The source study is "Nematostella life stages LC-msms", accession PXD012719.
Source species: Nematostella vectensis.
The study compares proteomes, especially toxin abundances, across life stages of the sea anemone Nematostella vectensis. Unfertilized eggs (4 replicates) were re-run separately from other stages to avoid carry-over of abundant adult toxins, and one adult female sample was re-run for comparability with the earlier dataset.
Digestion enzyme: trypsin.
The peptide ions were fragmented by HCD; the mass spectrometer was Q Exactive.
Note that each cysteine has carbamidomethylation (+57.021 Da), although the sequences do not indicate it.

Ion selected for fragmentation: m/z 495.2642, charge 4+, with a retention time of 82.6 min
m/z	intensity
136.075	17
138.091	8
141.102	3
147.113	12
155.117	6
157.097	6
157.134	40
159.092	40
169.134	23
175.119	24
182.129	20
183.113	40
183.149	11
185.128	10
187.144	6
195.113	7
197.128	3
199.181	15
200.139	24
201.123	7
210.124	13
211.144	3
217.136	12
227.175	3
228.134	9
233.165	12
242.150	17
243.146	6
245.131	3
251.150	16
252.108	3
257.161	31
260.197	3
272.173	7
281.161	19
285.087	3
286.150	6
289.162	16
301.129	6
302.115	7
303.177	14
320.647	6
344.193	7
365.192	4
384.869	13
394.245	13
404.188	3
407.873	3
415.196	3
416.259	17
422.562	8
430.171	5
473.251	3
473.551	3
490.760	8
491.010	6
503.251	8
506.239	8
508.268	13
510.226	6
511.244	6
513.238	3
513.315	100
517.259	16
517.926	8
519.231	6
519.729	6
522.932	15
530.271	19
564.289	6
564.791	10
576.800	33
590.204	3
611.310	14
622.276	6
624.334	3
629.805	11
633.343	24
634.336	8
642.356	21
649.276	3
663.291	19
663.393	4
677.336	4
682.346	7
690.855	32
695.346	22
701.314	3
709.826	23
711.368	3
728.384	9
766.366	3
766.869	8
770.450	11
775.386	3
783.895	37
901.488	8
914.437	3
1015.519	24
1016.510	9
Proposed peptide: QVAIWDIHNMKEPLQR
Confidence: near certain, 99%
Chemical formula: C88H140N26O24S
Theoretical neutral mass: 1977.0255 Da
Bonds covered: 13 of 15
Protein's organism: Nematostella vectensis
Precursor neutral mass: 1977.028 Da
Fragment ions: 513.315 is y4, 157.134 is int AI-CO, 159.092 is Imm-W, 783.895 is y12++, 576.800 is y9++, 690.855 is y11++, 257.161 is y4++, 633.343 is y10++, 175.119 is y1, 200.139 is a2, 695.346 is b6-H2O, 642.356 is y5, 530.271 is b9-H2O++, 281.161 is b3-H2O, 242.150 is int LQ, 416.259 is y3, 251.150 is int IH, 522.932 is y12+++, 303.177 is y2, 508.268 is y8++, 210.124 is b2-H2O, 384.869 is y9+++, 394.245 is b4-H2O, 770.450 is y6, 183.149 is int PL-CO, 185.128 is int AI, 228.134 is b2, 490.760 is precursor-H2O++++, 422.562 is y10+++, 901.488 is y7, 682.346 is y11-NH3++, 302.115 is int WD, 511.244 is int HNMK, 491.010 is precursor-NH3++++, 286.150 is y2-NH3, 365.192 is int IHN, 211.144 is int PL, 473.251 is b8-H2O++, 252.108 is int HN, 415.196 is int IWD, 775.386 is y12-NH3++
Probably mixed in: NWECMVCVDNR (3+), giving 289.162 is y2, 301.129 is b2, 404.188 is y3, 430.171 is b3, 590.204 is b4, 663.291 is y5